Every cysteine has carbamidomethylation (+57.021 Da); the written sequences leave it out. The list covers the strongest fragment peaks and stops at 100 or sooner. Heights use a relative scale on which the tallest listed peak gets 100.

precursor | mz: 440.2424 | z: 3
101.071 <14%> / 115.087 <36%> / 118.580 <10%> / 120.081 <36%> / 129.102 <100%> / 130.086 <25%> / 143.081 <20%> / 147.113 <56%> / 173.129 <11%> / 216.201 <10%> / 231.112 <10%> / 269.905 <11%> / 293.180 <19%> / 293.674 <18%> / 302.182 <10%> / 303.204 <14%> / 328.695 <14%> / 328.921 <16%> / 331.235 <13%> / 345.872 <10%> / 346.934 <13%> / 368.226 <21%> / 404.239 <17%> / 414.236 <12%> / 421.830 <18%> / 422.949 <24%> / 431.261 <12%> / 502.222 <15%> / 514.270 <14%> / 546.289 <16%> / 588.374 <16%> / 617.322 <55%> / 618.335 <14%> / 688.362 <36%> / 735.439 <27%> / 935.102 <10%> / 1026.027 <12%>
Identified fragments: 147.113 y1, 303.204 y3, 431.261 y4, 546.289 y5, 617.322 y6, 688.362 y7, 129.102 y1-H2O, 130.086 y1-NH3, 414.236 y4-NH3, 101.071 a1, 120.081 imm. F
Top candidate: QFKQVAADQGVK
Confidence in the match: 99%
Calculated mass: 1317.7041 Da
Error: +1.0 ppm
Bond coverage: 6 of 11
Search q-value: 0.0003
From protein: Dihydrolipoamide acetyltransferase component of pyruvate dehydrogenase complex (BATR1942_05070, A0ABM5LW19)
Protein's organism: Bacillus atrophaeus

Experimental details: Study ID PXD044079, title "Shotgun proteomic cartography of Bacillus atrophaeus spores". In terms of species, the sample is from Bacillus atrophaeus ATCC 9372. Recorded for this sample: strain: ATCC 9372; material: spores; extract: SDS-PAGE single band, trypsin digest. The sample was digested using trypsin. Instrument of acquisition: Q Exactive HF.